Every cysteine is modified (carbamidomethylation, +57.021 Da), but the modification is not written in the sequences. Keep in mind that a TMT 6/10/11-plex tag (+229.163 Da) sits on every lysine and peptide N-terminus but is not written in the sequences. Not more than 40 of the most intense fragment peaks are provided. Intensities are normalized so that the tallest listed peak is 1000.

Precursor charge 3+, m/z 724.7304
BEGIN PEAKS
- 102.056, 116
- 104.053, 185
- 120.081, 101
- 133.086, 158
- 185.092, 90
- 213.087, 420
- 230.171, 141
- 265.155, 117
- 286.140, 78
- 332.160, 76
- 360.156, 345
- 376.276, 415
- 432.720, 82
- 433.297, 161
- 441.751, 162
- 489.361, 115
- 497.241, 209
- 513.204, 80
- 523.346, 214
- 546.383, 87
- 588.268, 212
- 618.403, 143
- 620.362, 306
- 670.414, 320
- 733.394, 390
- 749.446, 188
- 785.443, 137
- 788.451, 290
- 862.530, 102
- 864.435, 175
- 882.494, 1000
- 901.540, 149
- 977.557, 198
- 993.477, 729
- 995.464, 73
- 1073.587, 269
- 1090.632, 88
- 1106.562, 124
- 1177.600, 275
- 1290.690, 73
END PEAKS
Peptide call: TSISDMELALPDFFK
P(correct): 99%
Formula: C94[13C]8H160N18[15N]2O29S
Calculated mass: 2171.1590 Da
Mass error: +4.8 ppm
Share of listed intensity explained: 63%
Backbone bonds with an ion: 10 of 14
Protein match: Cartilage associated protein (Crtap, A0A096MK61)
Position in protein: 226-240
Taxon: Rattus norvegicus
Stretches of unproven order: T1-D5
Peak annotations: 882.494 = y5 | 993.477 = b7 | 213.087 = int PD | 376.276 = y1 | 733.394 = b5 | 360.156 = int PDF | 670.414 = y3 | 1177.600 = b9 | 523.346 = y2 | 104.053 = Imm-M | 864.435 = b6 | 441.751 = y5(2+) | 230.171 = tag ion | 785.443 = y4 | 1106.562 = b8 | 102.056 = Imm-E | 120.081 = Imm-F | 185.092 = int PD-CO | 1290.690 = b10

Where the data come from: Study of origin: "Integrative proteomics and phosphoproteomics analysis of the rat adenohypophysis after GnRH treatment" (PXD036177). Sample organism: Rattus norvegicus. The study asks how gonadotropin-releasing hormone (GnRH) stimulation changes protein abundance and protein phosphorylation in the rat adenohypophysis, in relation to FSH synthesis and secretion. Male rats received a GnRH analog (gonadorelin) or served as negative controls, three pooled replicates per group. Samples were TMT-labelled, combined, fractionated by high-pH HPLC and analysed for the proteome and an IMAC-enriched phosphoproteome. The sample: material: adenohypophysis; multiplexed conditions: negative control and GnRH (gonadorelin) treated. Digest: trypsin. Fragment spectra were generated by HCD and measured on Q Exactive HF.